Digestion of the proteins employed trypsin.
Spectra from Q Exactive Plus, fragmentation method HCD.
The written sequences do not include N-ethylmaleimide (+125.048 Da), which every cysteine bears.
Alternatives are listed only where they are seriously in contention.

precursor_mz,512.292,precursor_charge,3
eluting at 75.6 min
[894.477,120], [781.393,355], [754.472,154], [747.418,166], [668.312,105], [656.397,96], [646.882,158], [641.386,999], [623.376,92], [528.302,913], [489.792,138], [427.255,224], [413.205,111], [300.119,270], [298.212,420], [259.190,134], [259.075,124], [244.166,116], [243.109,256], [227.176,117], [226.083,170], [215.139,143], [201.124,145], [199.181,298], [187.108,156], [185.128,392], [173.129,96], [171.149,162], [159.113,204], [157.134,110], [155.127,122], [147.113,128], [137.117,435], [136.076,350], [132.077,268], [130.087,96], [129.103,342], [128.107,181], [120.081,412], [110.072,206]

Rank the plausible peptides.
NQSSK[+8.0142]DLILTEIR[+10.0083]
Confidence in the match: near certain

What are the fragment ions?
  185.128 y1
  298.212 y2
  427.255 y3
  528.302 y4
  641.386 y5
  754.472 y6
  646.882 y11++
  243.109 b2
  668.312 b6
  781.393 b7
  894.477 b8
  623.376 y5-H2O
  226.083 b2-NH3
  199.181 int LI-CO
  215.139 int LT
  227.176 int LI

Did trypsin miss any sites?
Missed sites: 0.

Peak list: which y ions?
y1, y2, y3, y4, y5, y6 and y11.